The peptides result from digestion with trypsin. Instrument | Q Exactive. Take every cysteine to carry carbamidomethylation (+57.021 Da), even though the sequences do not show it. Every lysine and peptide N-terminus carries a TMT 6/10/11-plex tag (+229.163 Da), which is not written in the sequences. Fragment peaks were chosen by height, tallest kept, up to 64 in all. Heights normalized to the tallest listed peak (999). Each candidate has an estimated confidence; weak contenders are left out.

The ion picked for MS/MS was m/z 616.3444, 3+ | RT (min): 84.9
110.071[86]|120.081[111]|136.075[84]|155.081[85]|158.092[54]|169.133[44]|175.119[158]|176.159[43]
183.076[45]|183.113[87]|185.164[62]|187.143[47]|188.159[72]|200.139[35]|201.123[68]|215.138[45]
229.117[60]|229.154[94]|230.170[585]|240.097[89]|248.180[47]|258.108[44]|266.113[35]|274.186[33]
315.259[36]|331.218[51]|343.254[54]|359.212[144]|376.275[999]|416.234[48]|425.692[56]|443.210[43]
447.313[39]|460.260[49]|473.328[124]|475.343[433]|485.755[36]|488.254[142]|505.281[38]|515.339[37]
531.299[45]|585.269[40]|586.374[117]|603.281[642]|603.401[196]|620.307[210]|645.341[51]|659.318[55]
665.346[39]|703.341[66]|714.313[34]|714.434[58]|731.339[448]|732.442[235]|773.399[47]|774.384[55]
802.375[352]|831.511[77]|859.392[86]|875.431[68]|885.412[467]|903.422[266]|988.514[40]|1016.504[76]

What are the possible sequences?
EEDQATLVEQVK 99%

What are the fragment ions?
376.275 -> y1; 475.343 -> y2; 603.401 -> y3; 732.442 -> y4; 831.511 -> y5; 359.212 -> b1; 488.254 -> b2; 603.281 -> b3; 731.339 -> b4; 802.375 -> b5; 903.422 -> b6; 1016.504 -> b7; 586.374 -> y3-NH3; 714.434 -> y4-H2O; 585.269 -> b3-H2O; 714.313 -> b4-NH3; 885.412 -> b6-H2O; 331.218 -> a1; 460.260 -> a2; 703.341 -> a4; 774.384 -> a5; 875.431 -> a6; 988.514 -> a7; 187.143 -> int. TL-CO; 201.123 -> int. VE-CO; 215.138 -> int. TL; 229.117 -> int. VE; 240.097 -> int. EQ-H2O; 258.108 -> int. EQ; 230.170 -> whole tag

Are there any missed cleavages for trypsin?
Zero missed sites.